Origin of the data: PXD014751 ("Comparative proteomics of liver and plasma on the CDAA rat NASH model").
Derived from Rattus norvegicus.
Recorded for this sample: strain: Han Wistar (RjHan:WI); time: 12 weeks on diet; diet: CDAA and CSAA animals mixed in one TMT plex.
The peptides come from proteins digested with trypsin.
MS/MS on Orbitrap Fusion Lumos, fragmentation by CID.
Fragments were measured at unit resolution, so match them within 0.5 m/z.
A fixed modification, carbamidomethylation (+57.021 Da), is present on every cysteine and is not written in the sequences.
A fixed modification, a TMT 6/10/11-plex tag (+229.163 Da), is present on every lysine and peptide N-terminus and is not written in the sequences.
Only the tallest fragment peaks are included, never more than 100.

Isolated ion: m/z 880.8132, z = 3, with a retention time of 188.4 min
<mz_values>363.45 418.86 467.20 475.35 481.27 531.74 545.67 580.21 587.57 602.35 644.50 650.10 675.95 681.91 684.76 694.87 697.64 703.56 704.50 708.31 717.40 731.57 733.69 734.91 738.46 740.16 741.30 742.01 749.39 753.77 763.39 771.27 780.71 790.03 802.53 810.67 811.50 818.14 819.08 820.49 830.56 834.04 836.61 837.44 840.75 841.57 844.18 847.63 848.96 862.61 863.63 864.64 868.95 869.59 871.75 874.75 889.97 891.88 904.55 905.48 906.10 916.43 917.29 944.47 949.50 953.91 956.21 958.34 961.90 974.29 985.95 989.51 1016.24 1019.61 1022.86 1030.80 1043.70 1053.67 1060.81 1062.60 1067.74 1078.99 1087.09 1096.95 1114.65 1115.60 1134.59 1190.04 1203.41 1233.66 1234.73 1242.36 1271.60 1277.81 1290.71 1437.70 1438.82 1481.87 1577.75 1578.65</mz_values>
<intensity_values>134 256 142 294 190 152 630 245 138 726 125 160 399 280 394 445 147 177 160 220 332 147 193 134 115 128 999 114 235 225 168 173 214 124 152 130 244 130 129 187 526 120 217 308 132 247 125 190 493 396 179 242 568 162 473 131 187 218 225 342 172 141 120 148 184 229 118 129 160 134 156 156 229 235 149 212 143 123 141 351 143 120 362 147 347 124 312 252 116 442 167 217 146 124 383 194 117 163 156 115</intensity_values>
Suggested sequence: KVFQEIFGVDDQSLSQVSR [99%]
Mods: only the fixed ones
Calculated monoisotopic mass: 2639.4325 Da
Mass error: -5.6 ppm
Intensity explained: 18%
Cleavages seen: 7 of 18
Observed mass: 2639.418 Da
Residues whose order the peaks leave open: V2-Q4, E5-I6, G8-V9, Q12-R19
Assigned peaks:
b1 587.57
b6++ 602.35
b7++ 675.95
b10++ 811.50
y15++ 840.75
b11++ 868.95
y8 or y16++ 904.55
y9 1019.61
y10 1134.59
y11 or b18++ 1233.66
y12 1290.71
y13 1437.70
y13 M+1 1438.82